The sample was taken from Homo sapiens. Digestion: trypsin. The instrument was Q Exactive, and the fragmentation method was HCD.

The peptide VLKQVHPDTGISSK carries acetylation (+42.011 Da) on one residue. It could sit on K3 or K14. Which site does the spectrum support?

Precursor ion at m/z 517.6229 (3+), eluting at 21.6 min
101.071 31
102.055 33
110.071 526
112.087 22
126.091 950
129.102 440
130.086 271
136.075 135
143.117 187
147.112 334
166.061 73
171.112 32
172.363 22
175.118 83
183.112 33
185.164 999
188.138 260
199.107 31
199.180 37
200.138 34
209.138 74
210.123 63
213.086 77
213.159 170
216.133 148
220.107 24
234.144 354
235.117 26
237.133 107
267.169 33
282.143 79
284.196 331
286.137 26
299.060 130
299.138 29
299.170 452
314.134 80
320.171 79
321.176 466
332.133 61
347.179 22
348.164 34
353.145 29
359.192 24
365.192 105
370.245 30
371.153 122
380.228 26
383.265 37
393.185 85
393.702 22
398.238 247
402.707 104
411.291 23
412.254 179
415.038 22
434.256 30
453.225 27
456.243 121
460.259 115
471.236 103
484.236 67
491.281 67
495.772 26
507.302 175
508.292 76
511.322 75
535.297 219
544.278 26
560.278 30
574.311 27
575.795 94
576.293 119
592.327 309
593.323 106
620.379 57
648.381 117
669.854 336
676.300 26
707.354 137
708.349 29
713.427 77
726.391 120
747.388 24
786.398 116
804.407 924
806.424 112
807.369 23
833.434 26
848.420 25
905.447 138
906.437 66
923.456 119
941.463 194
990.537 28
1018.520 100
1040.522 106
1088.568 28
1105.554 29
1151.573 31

The modification is placed on K3, which gives VLK[Acetyl]QVHPDTGISSK. A fit to y2 at 234.144, y3 at 321.176 and y8 at 804.407 is obtained with K3 and not with K14.

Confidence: highly likely
What each peak is: immonium Q at 101.071, immonium H at 110.071, immonium K(ac)-NH3 at 126.091, y1-H2O at 129.102, y1-NH3 at 130.086, immonium K(ac) at 143.117, y1 at 147.112, GI internal at 171.112, a2 at 185.164, VH-CO internal at 209.138, PD internal at 213.086, b2 at 213.159, y2-H2O at 216.133, y2 at 234.144, HP internal at 235.117, VH internal at 237.133, LK[Acetyl] internal at 284.196, K[Acetyl]Q internal at 299.170, PDT internal at 314.134, y3 at 321.176, TGIS internal at 359.192, QVH internal at 365.192, PDTG internal at 371.153, b3 at 383.265, y8-H2O^2 at 393.702, K[Acetyl]QV internal at 398.238, y8^2 at 402.707, LK[Acetyl]Q internal at 412.254, y4 at 434.256, y9^2 at 471.236, PDTGI internal at 484.236, y5 at 491.281, b4 at 511.322, K[Acetyl]QVH internal at 535.297, y11-H2O^2 at 575.795, y11-H2O^2 isotope at 576.293, y6 at 592.327, y12^2 at 669.854, y7 at 707.354, y13^2 at 726.391, y8-H2O at 786.398, y8 at 804.407, y9-H2O at 923.456, y9 at 941.463, y11-NH3 at 1151.573